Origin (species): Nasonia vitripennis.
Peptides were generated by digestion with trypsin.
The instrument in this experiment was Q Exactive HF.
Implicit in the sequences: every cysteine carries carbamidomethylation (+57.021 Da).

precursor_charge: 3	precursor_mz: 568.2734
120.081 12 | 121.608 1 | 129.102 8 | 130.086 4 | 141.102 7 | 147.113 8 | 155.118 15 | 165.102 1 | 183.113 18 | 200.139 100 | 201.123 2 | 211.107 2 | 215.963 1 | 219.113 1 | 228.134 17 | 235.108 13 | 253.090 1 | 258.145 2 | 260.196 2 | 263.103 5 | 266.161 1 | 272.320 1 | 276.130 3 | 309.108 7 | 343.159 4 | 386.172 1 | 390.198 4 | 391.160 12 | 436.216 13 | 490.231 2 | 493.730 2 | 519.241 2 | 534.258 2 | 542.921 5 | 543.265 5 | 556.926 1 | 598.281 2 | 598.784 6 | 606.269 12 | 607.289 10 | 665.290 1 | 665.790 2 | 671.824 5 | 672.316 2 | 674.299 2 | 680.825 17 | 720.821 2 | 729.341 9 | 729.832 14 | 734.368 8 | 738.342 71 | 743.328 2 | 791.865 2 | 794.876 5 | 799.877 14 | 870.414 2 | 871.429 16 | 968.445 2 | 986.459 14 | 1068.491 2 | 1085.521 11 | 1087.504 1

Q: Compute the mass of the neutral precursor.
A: (m/z − 1.00728) × 3 = 1701.798 Da.

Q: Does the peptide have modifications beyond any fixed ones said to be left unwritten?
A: No modifications to list.

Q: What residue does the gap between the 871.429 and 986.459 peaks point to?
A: The two peaks differ by 115.030; this matches aspartate (D), residue mass 115.027.

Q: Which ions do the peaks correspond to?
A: 120.08 = imm. F, 129.10 = y1-H2O, 130.09 = y1-NH3, 147.11 = y1, 200.14 = a2, 211.11 = b2-NH3, 228.13 = b2, 235.11 = internal-DF-CO, 258.15 = y2-H2O, 263.10 = internal-DF, 266.16 = internal-HK, 343.16 = b3, 390.20 = y3, 391.16 = internal-DFQ, 436.22 = y7(2+), 490.23 = b4, 493.73 = y8(2+), 519.24 = y4, 534.26 = y9-H2O(2+), 543.27 = y9(2+), 598.78 = y10-NH3(2+), 606.27 = y5, 607.29 = y10(2+), 671.82 = y11-H2O(2+), 672.32 = y11-NH3(2+), 680.83 = y11(2+), 729.34 = y12-H2O(2+), 729.83 = y12-NH3(2+), 734.37 = y6, 738.34 = y12(2+), 794.88 = y13(2+), 871.43 = y7, 968.45 = y8-H2O, 986.46 = y8, 1068.49 = y9-NH3, 1085.52 = y9

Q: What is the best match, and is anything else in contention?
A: NIDFQVDHKSENEK
Est. probability: 99%

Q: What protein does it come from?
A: Apolipophorins (100120378, A0A7M7G5E8), residues 1845 to 1858.

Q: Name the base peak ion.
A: m/z 200.139, ion a2, the first 2 residues (NI), charge 1+, minus CO.